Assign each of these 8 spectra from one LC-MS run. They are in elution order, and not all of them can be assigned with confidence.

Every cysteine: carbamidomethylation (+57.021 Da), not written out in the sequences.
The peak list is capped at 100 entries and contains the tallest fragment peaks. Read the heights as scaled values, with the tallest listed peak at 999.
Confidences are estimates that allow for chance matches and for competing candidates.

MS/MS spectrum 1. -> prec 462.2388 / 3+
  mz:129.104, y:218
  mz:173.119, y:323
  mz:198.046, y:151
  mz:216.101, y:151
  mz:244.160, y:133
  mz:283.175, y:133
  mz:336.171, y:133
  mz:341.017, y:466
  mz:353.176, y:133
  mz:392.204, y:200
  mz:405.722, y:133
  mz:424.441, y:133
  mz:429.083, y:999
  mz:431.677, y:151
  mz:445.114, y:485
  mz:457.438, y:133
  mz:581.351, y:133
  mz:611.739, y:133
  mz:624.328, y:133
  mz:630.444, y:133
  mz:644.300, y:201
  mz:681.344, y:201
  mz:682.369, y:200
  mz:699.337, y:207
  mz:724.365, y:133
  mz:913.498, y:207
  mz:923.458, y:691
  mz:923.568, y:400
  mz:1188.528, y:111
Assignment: unassigned

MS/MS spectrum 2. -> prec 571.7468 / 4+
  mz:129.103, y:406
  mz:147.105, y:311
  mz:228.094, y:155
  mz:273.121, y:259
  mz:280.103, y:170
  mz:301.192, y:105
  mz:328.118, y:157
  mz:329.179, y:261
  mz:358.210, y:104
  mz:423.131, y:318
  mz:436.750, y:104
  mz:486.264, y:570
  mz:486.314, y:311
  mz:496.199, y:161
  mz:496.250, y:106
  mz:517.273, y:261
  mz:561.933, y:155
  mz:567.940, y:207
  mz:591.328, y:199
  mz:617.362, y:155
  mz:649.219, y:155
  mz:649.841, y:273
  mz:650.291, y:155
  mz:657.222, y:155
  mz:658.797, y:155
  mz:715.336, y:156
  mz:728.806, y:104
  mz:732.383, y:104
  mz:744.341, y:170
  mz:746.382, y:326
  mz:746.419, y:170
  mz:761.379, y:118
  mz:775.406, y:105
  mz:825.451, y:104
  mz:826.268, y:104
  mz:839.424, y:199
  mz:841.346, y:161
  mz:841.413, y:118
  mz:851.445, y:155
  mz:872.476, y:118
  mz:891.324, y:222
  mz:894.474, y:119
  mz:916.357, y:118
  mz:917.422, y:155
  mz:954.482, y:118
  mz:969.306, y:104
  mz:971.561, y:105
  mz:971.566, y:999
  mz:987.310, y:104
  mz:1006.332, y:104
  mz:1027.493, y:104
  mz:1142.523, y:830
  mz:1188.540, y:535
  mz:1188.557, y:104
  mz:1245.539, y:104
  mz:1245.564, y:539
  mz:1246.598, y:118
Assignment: CFDCDKCPDDPKEGNVTVK
Probability correct: 90%
Not ruled out: -
PTMs: only the fixed ones; Molecular formula: C93H146N26O35S3; Source protein: UPAR/Ly6 domain-containing protein (X801_06676, A0A1S8WSP4)
Explained peaks:
* 617.362 = y6
* 746.419 = y7
* 971.561 = y9
* 649.841 = y12 2+
* 567.940 = y15 3+
* 423.131 = b3
* 657.222 = b10 2+
* 129.103 = y1-H2O
* 969.306 = b7-NH3

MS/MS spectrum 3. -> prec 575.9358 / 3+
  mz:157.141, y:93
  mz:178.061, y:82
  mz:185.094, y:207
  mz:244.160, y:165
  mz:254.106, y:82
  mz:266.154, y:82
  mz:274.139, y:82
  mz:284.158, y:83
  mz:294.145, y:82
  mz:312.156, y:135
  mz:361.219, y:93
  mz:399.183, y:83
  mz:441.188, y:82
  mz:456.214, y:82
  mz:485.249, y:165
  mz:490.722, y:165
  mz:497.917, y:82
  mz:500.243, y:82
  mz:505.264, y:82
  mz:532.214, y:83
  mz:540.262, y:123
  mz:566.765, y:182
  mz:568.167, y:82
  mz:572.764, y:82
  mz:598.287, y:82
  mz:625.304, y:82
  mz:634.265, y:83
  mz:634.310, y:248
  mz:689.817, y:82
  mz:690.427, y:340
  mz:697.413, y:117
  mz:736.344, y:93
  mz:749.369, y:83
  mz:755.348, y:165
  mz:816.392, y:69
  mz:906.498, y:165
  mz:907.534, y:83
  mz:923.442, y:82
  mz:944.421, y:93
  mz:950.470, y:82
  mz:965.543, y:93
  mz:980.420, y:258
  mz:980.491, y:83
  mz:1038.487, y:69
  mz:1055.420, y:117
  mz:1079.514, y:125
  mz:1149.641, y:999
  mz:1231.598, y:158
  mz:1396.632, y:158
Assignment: ESIESTVGSSTYSHNK
Probability correct: 90%
Not ruled out: -
PTMs: none; Molecular formula: C71H112N20O30
Explained peaks:
* 485.249 = y4
* 749.369 = y6
* 490.722 = y9 2+
* 1079.514 = y10
* 540.262 = y10 2+
* 634.310 = y12 2+
* 1396.632 = y13
* 755.348 = y14 2+
* 625.304 = y12-H2O 2+
* 689.817 = y13-H2O 2+
* 312.156 = b3-H2O

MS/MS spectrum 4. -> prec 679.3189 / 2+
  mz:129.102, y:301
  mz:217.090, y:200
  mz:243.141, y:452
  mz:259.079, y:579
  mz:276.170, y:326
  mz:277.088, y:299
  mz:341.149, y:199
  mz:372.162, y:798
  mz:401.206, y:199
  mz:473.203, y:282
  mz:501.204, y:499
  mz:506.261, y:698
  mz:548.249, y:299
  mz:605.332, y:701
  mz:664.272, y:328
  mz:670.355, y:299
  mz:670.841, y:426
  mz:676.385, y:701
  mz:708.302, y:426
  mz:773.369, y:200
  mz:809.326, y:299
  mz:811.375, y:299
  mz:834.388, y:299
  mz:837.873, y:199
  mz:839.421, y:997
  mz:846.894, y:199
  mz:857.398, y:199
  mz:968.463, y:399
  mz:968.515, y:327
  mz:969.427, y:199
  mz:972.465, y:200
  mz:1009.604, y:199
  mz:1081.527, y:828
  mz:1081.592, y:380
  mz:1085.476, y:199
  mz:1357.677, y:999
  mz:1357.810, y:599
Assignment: EM[+15.9949]LEYAVETTR
Probability correct: 98%
Not ruled out: -
PTMs: oxidation on M2; Molecular formula: C57H92N14O22S; Source protein: Dynein light chain (T265_03477, A0A075A339)
Explained peaks:
* 276.170 = y2
* 506.261 = y4
* 605.332 = y5
* 839.421 = y7
* 968.463 = y8
* 277.088 = b2
* 259.079 = b2-H2O
* 372.162 = b3-H2O
* 501.204 = b4-H2O
* 664.272 = b5-H2O
* 834.388 = b7-H2O
* 401.206 = AVET internal

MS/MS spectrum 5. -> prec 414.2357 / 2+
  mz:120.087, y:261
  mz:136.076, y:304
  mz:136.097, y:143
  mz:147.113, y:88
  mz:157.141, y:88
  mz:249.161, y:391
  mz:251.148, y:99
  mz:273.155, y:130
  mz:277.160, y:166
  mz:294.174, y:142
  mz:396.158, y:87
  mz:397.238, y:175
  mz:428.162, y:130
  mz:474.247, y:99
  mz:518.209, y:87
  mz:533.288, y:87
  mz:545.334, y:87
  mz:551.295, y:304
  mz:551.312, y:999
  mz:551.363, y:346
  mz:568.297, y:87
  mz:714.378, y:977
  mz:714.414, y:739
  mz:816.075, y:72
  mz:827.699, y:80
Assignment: IYGSLFK
Probability correct: 35%
Not ruled out: -
Explained peaks:
* 147.113 = y1
* 551.312 = y5
* 714.378 = y6
* 277.160 = b2
* 249.161 = a2
* 136.076 = imm. Y

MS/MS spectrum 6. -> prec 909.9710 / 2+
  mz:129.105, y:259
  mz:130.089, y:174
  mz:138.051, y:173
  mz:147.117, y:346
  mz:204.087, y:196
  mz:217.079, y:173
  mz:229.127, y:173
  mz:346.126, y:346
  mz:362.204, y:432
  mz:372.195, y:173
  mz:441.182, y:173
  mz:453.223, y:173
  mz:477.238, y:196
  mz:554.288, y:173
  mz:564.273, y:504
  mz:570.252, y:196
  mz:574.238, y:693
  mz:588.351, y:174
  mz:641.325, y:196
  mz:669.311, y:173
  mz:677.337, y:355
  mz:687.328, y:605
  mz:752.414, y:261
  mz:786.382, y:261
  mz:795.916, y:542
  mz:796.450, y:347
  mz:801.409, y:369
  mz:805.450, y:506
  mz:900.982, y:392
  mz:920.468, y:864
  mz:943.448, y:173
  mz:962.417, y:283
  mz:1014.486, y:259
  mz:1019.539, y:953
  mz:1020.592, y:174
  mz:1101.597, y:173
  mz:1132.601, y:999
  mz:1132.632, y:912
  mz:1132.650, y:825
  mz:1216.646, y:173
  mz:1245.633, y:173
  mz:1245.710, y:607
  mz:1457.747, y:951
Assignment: VESEEIIVDKLSDSGAK
Probability correct: 99%
Not ruled out: -
PTMs: none; Molecular formula: C77H131N19O31
Explained peaks:
* 362.204 = y4
* 477.238 = y5
* 564.273 = y6
* 677.337 = y7
* 805.450 = y8
* 920.468 = y9
* 1019.539 = y10
* 1132.632 = y11
* 1245.710 = y12
* 795.916 = y15 2+
* 574.238 = b5
* 687.328 = b6
* 1014.486 = b9
* 1457.747 = b13
* 801.409 = b15 2+
* 669.311 = b6-H2O
* 900.982 = precursor-H2O 2+
* 346.126 = ESE internal

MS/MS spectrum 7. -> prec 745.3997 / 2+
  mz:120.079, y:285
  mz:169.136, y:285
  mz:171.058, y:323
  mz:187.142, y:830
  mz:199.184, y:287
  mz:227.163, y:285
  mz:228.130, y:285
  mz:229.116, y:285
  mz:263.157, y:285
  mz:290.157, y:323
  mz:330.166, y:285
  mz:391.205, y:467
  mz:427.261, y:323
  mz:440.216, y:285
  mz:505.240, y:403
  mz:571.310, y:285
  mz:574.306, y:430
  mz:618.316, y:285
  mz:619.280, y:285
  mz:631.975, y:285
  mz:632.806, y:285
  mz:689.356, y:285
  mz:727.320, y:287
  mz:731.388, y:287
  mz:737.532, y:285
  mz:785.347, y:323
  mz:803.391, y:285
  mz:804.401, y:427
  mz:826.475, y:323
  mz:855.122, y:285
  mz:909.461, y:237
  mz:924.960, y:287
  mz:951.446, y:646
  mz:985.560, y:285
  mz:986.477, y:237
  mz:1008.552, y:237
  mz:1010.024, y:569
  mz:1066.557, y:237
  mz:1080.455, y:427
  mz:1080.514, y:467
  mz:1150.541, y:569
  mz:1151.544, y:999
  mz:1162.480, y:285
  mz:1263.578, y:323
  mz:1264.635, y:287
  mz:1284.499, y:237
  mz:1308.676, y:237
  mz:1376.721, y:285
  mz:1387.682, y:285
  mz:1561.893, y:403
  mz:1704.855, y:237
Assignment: ILLAEFNALDTNR
Probability correct: 75%
Not ruled out: -
Explained peaks:
* 505.240 = y4
* 618.316 = y5
* 689.356 = y6
* 803.391 = y7
* 1150.541 = y10
* 1376.721 = y12
* 985.560 = b9
* 199.184 = a2
* 120.079 = imm. F

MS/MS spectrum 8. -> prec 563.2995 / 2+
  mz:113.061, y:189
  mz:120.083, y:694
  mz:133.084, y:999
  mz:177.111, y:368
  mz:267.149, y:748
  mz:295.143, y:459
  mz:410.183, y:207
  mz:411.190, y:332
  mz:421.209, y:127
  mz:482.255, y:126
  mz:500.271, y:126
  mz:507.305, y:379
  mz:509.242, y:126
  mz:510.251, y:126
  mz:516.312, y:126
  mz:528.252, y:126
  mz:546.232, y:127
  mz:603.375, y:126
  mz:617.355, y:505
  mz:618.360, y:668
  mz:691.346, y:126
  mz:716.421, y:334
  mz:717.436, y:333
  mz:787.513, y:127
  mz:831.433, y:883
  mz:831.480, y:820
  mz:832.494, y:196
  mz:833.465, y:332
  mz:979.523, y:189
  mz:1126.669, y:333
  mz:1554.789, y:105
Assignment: FFDVTDLLR
Probability correct: 80%
Not ruled out: -
Explained peaks:
* 516.312 = y4
* 617.355 = y5
* 716.421 = y6
* 295.143 = b2
* 509.242 = b4
* 267.149 = a2
* 120.083 = imm. F

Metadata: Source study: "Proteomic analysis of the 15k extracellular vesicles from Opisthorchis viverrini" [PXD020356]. The sample was obtained from Opisthorchis viverrini. Recorded for this sample: material: extracellular vesicles pelleting at 15,000 g (microvesicles); extract: EV cargo (luminal) proteins. Peptides were generated by digestion with trypsin. Source instrument: TripleTOF 6600.